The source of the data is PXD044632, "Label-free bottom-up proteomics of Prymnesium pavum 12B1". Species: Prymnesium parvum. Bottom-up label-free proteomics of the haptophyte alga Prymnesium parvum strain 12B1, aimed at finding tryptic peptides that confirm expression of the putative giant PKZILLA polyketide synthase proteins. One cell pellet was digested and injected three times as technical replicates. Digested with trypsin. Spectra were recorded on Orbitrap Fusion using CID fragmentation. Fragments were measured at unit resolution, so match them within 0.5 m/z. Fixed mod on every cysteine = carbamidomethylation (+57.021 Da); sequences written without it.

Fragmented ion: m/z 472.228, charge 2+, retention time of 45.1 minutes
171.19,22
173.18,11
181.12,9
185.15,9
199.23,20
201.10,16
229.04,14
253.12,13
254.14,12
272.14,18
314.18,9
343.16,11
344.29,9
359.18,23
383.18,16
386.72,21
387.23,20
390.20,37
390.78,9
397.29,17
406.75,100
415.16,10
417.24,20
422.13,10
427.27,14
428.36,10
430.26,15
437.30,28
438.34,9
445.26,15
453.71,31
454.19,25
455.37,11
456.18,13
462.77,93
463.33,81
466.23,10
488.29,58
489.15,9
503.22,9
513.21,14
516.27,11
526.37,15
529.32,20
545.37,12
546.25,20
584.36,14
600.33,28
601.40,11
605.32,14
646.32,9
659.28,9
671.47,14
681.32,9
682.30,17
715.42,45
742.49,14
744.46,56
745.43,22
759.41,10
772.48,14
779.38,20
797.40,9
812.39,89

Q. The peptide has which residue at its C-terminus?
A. K = lysine.

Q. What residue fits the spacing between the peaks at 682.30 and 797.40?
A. Taking the difference yields 115.10, in agreement with aspartate (D), residue mass 115.03.

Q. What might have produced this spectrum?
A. MPDAPGLDK
ID confidence: very strong

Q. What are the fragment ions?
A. y8^2+ = 406.75, precursor-H2O^2+ = 462.77, y8 = 812.39, y7 = 715.42, y6 = 600.33, b8-H2O = 779.38, y5 = 529.32, b7 = 682.30, a2 = 201.10, b2 = 229.04, y6 13C = 601.40, b4 = 415.16, b8 = 797.40

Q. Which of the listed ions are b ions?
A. b2, b4, b7 and b8.

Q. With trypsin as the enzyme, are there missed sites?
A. There are none.

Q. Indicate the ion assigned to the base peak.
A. m/z 406.75 is assigned as y8^2+, that is, the last 8 residues (PDAPGLDK), charge 2+.